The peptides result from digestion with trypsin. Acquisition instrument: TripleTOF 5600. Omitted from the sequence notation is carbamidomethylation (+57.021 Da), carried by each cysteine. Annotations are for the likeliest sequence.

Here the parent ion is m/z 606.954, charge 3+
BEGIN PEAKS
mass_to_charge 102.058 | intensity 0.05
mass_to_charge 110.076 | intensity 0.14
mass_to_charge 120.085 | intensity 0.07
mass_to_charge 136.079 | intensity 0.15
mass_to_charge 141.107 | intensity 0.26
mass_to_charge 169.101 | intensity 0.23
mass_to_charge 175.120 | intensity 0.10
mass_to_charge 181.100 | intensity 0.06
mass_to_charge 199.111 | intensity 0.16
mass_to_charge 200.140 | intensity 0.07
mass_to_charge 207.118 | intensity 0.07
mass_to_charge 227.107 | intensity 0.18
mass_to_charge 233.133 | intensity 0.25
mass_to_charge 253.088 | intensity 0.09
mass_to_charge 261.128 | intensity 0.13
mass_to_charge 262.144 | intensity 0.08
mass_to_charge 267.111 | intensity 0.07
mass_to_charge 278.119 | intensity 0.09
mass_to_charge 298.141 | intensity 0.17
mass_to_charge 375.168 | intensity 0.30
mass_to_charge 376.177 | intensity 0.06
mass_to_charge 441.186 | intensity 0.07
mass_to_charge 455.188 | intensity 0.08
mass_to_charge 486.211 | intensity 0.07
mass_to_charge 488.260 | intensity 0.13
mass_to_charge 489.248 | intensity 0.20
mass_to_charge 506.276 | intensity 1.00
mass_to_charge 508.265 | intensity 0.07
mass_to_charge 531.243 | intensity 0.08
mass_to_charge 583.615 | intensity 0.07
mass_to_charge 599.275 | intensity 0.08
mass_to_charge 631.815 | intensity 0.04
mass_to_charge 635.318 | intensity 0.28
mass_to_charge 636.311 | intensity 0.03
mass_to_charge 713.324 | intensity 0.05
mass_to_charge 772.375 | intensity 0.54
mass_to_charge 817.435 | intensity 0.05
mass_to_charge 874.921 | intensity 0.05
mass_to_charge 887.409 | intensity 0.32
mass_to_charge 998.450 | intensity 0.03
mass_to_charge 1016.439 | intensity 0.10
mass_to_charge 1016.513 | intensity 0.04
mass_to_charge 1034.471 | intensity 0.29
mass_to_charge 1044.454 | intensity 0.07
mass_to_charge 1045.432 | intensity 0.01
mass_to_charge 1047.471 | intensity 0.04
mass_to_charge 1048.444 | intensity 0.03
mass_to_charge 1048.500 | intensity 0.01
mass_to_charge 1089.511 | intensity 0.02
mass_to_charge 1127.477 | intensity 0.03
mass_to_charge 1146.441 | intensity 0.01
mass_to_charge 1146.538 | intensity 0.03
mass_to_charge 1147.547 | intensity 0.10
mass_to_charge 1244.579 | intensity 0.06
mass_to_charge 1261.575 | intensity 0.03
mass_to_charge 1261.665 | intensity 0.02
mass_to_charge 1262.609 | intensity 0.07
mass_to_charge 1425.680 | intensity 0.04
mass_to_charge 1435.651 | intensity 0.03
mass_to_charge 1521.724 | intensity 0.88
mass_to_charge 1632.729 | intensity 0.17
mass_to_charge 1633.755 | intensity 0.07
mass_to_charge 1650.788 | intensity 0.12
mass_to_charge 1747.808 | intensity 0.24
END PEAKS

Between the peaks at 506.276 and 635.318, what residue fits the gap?
The two peaks differ by 129.042; this matches glutamate (E), residue mass 129.043.

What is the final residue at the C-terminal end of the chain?
R, that is, arginine.

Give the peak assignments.
175.120 y1 +R, 506.276 y4 +PSF, 635.318 y5 +E, 772.375 y6 +H, 887.409 y7 +D, 1034.471 y8 +F, 1147.547 y9 +L, 1521.724 y12 +PYN, 1747.808 y14 +PE, 298.141 b3 +APE, 1047.471 b9, 488.260 y4-H2O, 489.248 y4-NH3, 1244.579 y10-NH3, 1632.729 y13-H2O, 1633.755 y13-NH3, 267.111 internal-HE, 375.168 internal-PYN

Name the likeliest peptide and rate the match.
{"APEPYNLFDHEPSFR": "99%"}

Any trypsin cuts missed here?
No.